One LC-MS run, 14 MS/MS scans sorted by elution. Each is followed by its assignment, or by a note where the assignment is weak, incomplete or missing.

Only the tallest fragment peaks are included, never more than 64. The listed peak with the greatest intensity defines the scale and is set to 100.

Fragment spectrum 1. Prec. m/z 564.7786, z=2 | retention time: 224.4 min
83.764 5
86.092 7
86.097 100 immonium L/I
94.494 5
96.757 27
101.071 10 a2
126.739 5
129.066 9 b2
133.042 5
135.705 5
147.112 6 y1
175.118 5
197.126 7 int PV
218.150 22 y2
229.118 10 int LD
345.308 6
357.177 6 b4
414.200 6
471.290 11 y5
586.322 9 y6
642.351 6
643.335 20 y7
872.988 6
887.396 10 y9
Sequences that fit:
1. GALDEGN[Deamidated]GPVAK (prob. 0.98)
Backbone bonds with an ion: 8 of 11; Protein match: Nucleophosmin (TRIADDRAFT_58657, B3S3B2); Position in protein: 143-154

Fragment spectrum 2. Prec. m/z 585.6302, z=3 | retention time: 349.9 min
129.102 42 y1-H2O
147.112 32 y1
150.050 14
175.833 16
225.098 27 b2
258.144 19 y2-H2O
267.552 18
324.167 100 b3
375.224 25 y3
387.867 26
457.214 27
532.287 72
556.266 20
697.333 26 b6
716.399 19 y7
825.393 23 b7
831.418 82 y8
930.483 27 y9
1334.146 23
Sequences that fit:
1. SHVMEIQVN[Deamidated]GGNIVEK (prob. 0.90)
Backbone bonds with an ion: 8 of 15; Protein match: 60S ribosomal protein L3 (TRIADDRAFT_63703, B3RMI6); Position in protein: 184-199

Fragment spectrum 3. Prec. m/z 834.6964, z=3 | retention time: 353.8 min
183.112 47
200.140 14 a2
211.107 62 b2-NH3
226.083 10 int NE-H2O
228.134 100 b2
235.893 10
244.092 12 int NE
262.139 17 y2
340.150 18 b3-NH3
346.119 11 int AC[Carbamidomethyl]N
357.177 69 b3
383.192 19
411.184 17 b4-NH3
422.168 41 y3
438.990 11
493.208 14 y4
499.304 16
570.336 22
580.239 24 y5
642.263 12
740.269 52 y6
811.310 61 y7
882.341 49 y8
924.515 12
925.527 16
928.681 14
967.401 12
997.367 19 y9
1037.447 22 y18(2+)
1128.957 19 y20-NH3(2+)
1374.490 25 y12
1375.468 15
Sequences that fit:
1. LNEAAC[Carbamidomethyl]NLKIDDFDAAC[Carbamidomethyl]SAC[Carbamidomethyl]DK selected as M+1 (prob. 0.99)
Backbone bonds with an ion: 12 of 21; Protein match: peptidylprolyl isomerase (TRIADDRAFT_51478, B3RJB5); Position in protein: 316-337

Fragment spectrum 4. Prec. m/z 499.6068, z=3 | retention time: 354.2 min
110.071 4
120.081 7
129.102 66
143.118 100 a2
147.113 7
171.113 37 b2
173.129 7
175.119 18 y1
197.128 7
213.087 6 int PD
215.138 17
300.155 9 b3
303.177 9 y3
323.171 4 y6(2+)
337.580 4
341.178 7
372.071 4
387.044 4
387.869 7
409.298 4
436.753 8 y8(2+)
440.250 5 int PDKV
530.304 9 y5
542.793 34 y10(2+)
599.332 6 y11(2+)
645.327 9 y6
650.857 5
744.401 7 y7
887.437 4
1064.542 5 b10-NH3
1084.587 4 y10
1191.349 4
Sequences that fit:
1. GIELPDKVN[Deamidated]NIGAR (prob. 0.95)
Backbone bonds with an ion: 9 of 13; Protein match: Heat shock protein 60 (TRIADDRAFT_54071, B3RR11); Position in protein: 84-97

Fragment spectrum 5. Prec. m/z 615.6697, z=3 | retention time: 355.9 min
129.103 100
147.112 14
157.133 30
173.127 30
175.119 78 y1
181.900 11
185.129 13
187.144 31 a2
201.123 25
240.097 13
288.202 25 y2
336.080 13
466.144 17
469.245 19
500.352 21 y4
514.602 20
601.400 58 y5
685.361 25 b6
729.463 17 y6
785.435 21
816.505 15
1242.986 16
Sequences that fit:
1. TLREQGVDESQTLVLR selected as M+1 (prob. 0.90)
Backbone bonds with an ion: 6 of 15; Protein match: FERM domain-containing protein (TRIADDRAFT_19795, B3RHY4); Position in protein: 159-174

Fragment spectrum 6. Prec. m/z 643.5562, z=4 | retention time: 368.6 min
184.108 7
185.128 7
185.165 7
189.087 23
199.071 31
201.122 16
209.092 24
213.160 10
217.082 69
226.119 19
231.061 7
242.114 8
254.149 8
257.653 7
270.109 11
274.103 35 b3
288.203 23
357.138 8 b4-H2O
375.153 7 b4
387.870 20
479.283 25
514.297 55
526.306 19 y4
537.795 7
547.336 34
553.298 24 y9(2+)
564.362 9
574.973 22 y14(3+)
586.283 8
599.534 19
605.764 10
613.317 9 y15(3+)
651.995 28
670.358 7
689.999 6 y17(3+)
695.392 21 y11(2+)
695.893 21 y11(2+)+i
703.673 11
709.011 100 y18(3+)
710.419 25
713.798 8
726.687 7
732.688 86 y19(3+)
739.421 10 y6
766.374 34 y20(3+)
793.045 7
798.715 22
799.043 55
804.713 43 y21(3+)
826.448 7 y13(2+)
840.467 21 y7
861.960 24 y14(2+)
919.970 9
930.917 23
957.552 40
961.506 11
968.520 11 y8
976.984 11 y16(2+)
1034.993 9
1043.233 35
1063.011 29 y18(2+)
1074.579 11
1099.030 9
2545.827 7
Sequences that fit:
1. SADTAGDDDAFDRKHQTNVTLHR selected as M+1 (prob. 0.99)
Backbone bonds with an ion: 15 of 22; Protein match: HP domain-containing protein (TRIADDRAFT_54421, B3RRZ6); Position in protein: 254-276

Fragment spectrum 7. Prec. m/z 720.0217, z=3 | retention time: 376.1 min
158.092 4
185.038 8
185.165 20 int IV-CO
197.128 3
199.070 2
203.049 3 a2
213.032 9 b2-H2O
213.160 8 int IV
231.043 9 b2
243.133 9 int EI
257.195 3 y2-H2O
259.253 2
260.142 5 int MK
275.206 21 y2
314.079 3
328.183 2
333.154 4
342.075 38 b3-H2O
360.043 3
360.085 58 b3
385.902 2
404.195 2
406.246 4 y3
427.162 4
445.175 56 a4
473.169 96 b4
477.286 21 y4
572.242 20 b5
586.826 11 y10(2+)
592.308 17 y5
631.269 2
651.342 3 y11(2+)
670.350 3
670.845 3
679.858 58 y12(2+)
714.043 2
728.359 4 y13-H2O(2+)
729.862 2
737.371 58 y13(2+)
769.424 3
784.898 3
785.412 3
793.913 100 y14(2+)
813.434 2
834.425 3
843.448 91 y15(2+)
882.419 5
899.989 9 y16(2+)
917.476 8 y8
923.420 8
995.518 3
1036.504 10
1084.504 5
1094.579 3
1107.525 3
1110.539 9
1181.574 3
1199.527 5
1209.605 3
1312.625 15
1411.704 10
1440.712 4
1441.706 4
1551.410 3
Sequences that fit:
1. C[Pyro-carbamidomethyl]SEIVIDGEVRPLDDAMKK (prob. 0.75)

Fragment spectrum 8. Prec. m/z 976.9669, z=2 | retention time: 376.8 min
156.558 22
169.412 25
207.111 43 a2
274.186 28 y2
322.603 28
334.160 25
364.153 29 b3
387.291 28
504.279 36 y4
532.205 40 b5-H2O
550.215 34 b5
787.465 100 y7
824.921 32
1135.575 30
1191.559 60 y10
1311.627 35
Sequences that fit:
1. SFEADVLC[Carbamidomethyl]EN[Deamidated]GIITEVR (prob. 0.70)

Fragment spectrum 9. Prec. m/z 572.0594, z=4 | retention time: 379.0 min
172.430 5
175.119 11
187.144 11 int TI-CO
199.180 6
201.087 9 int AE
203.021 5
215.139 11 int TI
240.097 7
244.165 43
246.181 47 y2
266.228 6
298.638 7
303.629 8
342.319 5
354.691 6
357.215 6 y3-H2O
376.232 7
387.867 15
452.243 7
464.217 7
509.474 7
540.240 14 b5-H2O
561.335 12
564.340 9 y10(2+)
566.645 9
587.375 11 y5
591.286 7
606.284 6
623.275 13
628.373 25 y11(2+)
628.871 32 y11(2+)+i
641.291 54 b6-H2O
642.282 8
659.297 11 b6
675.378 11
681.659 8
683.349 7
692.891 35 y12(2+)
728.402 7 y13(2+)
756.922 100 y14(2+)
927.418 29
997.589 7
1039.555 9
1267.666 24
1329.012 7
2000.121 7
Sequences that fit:
1. EGNKETIGAEQLVRGDLVEVK selected as M+1 (prob. 0.90)
Backbone bonds with an ion: 8 of 20; Protein match: Sodium/potassium-transporting ATPase subunit alpha (TRIADDRAFT_63163, B3RIH3); Position in protein: 143-163

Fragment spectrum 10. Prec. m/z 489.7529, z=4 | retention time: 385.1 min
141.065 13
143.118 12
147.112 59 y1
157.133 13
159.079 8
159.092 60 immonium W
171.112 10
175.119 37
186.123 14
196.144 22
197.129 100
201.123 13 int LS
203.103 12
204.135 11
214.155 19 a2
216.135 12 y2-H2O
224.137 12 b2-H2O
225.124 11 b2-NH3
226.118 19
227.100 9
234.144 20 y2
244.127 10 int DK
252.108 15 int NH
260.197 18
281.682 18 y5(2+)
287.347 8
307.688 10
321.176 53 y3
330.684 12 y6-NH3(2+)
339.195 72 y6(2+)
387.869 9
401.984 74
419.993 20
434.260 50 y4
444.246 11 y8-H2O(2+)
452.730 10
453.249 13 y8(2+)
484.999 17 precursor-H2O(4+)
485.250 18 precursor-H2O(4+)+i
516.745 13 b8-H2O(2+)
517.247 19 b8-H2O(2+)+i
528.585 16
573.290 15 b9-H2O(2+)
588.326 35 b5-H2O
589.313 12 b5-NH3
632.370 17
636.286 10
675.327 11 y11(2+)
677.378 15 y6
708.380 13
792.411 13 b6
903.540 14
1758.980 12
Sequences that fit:
1. QLLNHWEELDDKLSSK selected as M+1 (prob. 0.99)
Backbone bonds with an ion: 9 of 15; Protein match: SH3 domain-containing protein (TRIADDRAFT_59818, B3S6I6); Position in protein: 129-144

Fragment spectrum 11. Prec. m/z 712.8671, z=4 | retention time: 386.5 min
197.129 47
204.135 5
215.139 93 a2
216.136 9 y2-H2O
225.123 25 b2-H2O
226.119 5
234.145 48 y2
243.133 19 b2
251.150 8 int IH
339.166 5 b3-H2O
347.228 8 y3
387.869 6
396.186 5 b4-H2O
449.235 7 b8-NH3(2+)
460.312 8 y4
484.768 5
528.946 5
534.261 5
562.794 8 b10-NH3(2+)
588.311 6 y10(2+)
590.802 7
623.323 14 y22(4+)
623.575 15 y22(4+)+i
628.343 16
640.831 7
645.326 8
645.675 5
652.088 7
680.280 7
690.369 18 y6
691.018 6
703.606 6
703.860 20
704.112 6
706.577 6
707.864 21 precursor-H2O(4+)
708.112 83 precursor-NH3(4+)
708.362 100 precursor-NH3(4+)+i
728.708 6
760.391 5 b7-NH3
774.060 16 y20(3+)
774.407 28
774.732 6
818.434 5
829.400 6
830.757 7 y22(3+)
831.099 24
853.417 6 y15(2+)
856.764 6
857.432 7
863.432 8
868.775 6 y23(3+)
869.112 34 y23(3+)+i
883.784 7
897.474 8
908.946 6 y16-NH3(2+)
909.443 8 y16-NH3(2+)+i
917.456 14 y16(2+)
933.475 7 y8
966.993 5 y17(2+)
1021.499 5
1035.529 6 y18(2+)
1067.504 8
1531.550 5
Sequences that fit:
1. ELNGIHLHVQATDKDELDKDDILSK selected as M+2 (prob. 0.70)
2. ELN[Deamidated]GIHLHVQATDKDELDKDDILSK selected as M+1 (prob. 0.30)
The extra dalton could be deamidation or an isotope peak.
Protein match: ADF-H domain-containing protein (TRIADDRAFT_57086, B3S0K8); Position in protein: 109-133

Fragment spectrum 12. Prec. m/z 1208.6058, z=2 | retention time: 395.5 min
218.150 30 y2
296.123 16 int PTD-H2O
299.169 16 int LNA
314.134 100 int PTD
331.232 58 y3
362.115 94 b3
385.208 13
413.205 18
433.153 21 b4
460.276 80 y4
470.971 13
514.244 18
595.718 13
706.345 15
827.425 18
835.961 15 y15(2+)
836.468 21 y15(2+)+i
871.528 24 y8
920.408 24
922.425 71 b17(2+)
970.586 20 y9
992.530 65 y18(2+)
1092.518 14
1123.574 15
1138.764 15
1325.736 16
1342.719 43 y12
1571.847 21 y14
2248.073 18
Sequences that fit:
1. C[Pyro-carbamidomethyl]AFAPTDVTKEQDVLNAIELAK (prob. 0.70)

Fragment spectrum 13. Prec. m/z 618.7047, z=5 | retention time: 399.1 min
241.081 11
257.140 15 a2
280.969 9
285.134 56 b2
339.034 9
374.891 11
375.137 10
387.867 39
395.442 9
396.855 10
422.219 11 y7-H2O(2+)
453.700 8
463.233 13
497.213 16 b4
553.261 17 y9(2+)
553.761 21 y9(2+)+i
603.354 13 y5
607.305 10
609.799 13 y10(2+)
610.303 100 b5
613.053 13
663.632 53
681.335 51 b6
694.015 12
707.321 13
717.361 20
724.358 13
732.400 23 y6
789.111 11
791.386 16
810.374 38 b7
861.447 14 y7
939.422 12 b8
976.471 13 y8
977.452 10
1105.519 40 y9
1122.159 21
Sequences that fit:
1. HFPDLAEEAFDKQIDLIEDEESNVRK selected as M+2 (prob. 0.90)
Backbone bonds with an ion: 12 of 25; Protein match: Apoptosis inhibitor 5 (TRIADDRAFT_62351, B3SDJ2); Position in protein: 57-82

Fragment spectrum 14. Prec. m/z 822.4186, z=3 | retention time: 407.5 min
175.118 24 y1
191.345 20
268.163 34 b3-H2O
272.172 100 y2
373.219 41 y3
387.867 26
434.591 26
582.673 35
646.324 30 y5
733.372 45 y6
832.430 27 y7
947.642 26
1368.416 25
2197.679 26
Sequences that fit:
1. ATIIQATGDAIAEFTEVSC[Carbamidomethyl]LTPR selected as M+1 (prob. 0.90)
Backbone bonds with an ion: 6 of 22; Protein match: FACT complex subunit SSRP1 (TRIADDRAFT_64155, B3S4B9); Position in protein: 190-212

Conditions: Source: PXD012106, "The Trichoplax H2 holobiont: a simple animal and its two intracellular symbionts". Sample origin: Trichoplax sp. H2. FASP digestion of pooled Trichoplax (10 or 30 animals), 0.8-3 ug peptide, nanoLC 75 cm C18 column with 460 min gradient, Q Exactive Plus. Recorded for this sample: material: whole animals. The proteins had been digested by trypsin. Fragmentation = HCD.